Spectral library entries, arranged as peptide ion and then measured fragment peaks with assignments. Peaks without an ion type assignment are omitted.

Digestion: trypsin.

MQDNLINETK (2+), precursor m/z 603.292
86.099/38 [immonium L/I] 129.103/33 [y1-H2O] 130.090/33 [y1-NH3] 147.115/28 [y1] 243.081/40 [b2-NH3]
248.166/100 [y2] 260.111/88 [b2] 359.194/67 [y3-H2O] 359.212/22 [y6^2+] 375.138/33 [b3]
377.203/45 [y3] 471.224/27 [int QDNL] 474.216/38 [y4-NH3] 491.253/62 [y4] 528.778/23 [y9-H2O^2+]
586.317/22 [y5-H2O] 717.415/33 [y6] 831.447/33 [y7] 946.498/22 [y8] 1057.502/34 [y9-NH3]
Confidence: 0.99

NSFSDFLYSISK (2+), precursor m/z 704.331
234.142/19 [y2] 434.254/55 [y4] 533.197/13 [b5-H2O] 597.329/24 [y5] 698.289/12 [b6]
710.417/20 [y6] 972.501/27 [y8] 1041.537/11 [y9-H2O] 1042.521/12 [y9-NH3] 1059.537/100 [y9]
1206.596/24 [y10]
Confidence: 0.99